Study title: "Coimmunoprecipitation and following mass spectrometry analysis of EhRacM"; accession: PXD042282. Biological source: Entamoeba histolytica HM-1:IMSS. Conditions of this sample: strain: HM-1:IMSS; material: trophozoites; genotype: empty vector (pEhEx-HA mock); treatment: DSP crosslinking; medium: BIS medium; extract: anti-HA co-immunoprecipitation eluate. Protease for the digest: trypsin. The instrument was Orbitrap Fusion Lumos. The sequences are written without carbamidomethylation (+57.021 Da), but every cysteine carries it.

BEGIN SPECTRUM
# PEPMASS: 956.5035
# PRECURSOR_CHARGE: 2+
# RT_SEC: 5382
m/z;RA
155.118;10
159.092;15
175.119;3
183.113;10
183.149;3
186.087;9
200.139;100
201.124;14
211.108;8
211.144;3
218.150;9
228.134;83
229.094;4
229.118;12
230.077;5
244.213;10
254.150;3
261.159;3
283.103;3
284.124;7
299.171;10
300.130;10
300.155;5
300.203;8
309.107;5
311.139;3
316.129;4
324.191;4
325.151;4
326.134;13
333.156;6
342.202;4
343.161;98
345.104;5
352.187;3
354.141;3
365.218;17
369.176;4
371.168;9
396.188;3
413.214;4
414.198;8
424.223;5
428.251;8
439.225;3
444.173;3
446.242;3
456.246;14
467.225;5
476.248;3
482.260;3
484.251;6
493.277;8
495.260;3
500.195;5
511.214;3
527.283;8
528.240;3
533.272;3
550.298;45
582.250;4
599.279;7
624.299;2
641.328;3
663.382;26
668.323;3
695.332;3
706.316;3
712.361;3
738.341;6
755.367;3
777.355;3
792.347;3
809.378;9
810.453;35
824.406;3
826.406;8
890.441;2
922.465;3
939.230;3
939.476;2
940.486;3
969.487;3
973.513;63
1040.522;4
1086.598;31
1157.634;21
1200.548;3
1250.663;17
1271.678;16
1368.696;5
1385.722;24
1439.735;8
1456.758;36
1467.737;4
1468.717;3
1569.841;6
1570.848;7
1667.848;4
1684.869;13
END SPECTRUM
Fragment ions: {"218.150": "y2+ +AK", "365.218": "y3+ +F", "493.277": "y4+ +Q", "550.298": "y5+ +G", "663.382": "y6+ +L", "810.453": "y7+ +F", "973.513": "y8+ +Y", "1086.598": "y9+ +I", "1157.634": "y10+ +A", "1271.678": "y11+ +N", "1385.722": "y12+ +N", "1456.758": "y13+ +A", "1569.841": "y14+ +I", "1684.869": "y15+ +D", "228.134": "b2+ +NI", "343.161": "b3+ +D", "456.246": "b4+ +I", "527.283": "b5+ +A", "641.328": "b6+ +N", "755.367": "b7+ +N", "826.406": "b8+ +A", "201.124": "y2-NH3+", "476.248": "y4-NH3+", "533.272": "y5-NH3+", "1368.696": "y12-NH3+", "1439.735": "y13-NH3+", "1667.848": "y15-NH3+", "211.108": "b2-NH3+", "325.151": "b3-H2O+", "326.134": "b3-NH3+", "624.299": "b6-NH3+", "738.341": "b7-NH3+", "809.378": "b8-NH3+", "922.465": "b9-NH3+", "200.139": "a2+", "428.251": "a4+", "186.087": "internal-AN", "229.094": "internal-NN", "229.118": "internal-ID", "261.159": "internal-FL", "299.171": "internal-IAN", "300.130": "internal-ANN", "300.155": "internal-DIA", "311.139": "internal-YF", "333.156": "internal-GQF", "342.202": "internal-IDI", "371.168": "internal-ANNA", "413.214": "internal-IANN", "414.198": "internal-DIAN", "424.223": "internal-IYF", "446.242": "internal-FLGQ", "495.260": "internal-AIYF", "1570.848": "y14+ isotope"}
Proposed peptide: NIDIANNAIYFLGQFAK, probability 99%
Molecular formula: C89H134N22O25
Precursor error: +1.8 ppm
Backbone bonds with an ion: 14 of 16
Source protein: HEAT repeat domain containing protein (EHI_151640, C4LSK5)
Residues: 897-913
Neutral mass: 1910.992 Da